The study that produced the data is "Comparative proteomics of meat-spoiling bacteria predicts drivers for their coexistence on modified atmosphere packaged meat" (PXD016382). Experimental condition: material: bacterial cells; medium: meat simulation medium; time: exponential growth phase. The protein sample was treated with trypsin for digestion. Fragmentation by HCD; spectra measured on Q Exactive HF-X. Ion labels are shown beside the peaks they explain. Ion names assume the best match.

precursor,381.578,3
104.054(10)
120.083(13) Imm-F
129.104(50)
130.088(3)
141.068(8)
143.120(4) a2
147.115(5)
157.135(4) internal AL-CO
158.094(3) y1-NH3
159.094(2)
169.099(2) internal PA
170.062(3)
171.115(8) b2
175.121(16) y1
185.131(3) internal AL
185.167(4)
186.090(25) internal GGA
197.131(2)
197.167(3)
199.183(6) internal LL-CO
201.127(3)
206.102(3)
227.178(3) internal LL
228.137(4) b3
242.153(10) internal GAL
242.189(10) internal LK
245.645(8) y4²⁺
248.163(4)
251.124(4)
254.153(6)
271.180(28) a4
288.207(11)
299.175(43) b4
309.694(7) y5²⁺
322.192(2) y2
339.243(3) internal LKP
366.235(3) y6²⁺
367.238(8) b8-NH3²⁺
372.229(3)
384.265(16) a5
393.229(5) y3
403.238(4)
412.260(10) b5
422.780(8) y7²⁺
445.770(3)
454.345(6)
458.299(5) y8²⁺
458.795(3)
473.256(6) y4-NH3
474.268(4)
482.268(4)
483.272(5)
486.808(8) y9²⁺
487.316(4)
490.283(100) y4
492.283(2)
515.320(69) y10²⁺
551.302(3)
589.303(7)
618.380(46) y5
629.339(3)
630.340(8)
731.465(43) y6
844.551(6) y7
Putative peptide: IGGALLKPAFR - near certain, 99%
Mods: none; Formula: C54H91N15O12; Calculated mass: 1141.6972 Da; Matched intensity: 75%; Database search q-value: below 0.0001; Precursor neutral mass: 1141.712 Da; Stretches of unproven order: none